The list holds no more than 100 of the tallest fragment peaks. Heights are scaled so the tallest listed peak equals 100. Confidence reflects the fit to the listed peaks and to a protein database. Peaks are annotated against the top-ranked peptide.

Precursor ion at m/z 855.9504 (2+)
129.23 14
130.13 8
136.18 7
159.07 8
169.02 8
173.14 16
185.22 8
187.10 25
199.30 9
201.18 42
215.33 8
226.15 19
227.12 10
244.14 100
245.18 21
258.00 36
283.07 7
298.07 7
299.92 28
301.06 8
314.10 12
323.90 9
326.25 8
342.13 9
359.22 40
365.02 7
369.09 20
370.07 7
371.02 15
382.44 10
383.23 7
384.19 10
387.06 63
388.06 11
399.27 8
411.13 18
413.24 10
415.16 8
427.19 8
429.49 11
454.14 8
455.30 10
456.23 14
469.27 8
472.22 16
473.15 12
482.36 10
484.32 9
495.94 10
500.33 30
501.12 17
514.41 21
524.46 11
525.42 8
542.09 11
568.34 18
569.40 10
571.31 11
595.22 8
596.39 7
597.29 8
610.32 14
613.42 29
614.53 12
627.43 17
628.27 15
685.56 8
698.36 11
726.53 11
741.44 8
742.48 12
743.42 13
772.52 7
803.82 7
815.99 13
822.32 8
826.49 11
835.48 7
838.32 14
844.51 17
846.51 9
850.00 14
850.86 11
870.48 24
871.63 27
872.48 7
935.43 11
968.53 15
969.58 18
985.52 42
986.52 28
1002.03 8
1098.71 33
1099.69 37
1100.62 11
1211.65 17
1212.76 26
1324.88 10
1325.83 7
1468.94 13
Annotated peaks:
173.14,a2
201.18,b2
226.15,y2-H2O
244.14,y2
258.00,b3
342.13,y3-NH3
359.22,y3
369.09,b4-H2O
370.07,b4-H2O M+1
387.06,b4
388.06,b4 M+1
454.14,y4-H2O
455.30,y4-NH3
472.22,y4 or a5
482.36,b5-H2O
500.33,b5
571.31,y5
595.22,b6-H2O
613.42,b6
614.53,b6 M+1
685.56,y6
698.36,a7
726.53,b7
870.48,y8
968.53,y9-NH3
985.52,y9
986.52,y9 M+1
1098.71,y10
1211.65,y11
1324.88,y12
1325.83,y12 M+1
Peptide matches:
  AEGEILLDGQNVLDPK - 99%
Intensity explained: 46%; Backbone bonds with an ion: 11 of 15; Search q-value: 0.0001; Taxon: Methylorubrum extorquens; Observed mass: 1709.886 Da; Order not fixed by the main ion series: A1-E2, G9-Q10, V12-L13, P15-K16

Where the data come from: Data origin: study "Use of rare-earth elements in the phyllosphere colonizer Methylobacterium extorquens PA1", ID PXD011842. Sample: Methylorubrum extorquens PA1. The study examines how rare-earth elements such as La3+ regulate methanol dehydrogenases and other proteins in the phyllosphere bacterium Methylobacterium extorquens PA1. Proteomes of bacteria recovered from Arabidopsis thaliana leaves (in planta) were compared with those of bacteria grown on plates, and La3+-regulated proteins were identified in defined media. Experimental condition: strain: PA1; material: bacterial cells; setting: in planta (Arabidopsis thaliana phyllosphere). Peptides were generated by digestion with trypsin. How were the spectra acquired? On Orbitrap Fusion, using HCD. Fragment m/z values are accurate only to about 0.5.